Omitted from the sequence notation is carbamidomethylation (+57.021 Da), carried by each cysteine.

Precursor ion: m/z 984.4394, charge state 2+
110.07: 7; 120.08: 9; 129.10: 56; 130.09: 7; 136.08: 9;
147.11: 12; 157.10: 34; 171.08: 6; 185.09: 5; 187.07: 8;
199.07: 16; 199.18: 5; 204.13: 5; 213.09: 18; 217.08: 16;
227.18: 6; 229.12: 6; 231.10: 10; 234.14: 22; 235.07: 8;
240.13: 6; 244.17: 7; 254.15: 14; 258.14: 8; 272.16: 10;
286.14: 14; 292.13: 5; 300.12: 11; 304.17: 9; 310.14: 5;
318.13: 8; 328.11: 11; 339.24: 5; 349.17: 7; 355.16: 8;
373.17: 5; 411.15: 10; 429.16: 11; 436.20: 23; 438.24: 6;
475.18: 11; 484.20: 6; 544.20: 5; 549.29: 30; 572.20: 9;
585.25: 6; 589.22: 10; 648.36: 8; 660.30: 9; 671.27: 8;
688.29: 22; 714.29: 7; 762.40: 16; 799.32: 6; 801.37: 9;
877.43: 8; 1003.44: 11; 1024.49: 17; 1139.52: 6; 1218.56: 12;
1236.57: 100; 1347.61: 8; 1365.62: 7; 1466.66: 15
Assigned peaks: y1 = 147.11 | y2 = 234.14 | y3 = 349.17 | y4 = 436.20 | y5 = 549.29 | y6 = 648.36 | y7 = 762.40 | y8 = 877.43 | y9 = 1024.49 | y10 = 1139.52 | y11 = 1236.57 | y12 = 1365.62 | y13 = 1466.66 | b3 = 286.14 | b4 = 373.17 | y1-H2O = 129.10 | y1-NH3 = 130.09 | y11-H2O = 1218.56 | y12-H2O = 1347.61 | b4-H2O = 355.16 | b5-H2O = 484.20 | b6-H2O = 585.25 | b7-H2O = 714.29 | a3 = 258.14 | int. PD-CO = 185.09 | int. SE-H2O = 199.07 | int. PD = 213.09 | int. SE = 217.08 | int. ID = 229.12 | int. ET = 231.10 | int. SET-H2O = 300.12 | int. SET = 318.13 | int. PDFD = 475.18 | int. PDFDN = 589.22 | int. PDFDNV = 688.29 | imm(F) = 120.08
Assignment: GIDSETEPDFDNVLSDSK (99%)
Chemical formula: C82H126N20O36
Monoisotopic mass: 1966.8644 Da
Cleavages seen: 15 of 17
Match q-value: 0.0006
Precursor neutral mass: 1966.864 Da

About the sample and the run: Species in the dataset: Spodoptera frugiperda and Trichoplusia ni. Proteolysis: trypsin. Fragment m/z values are singly charged equivalents where a charge could be assigned, and as recorded otherwise.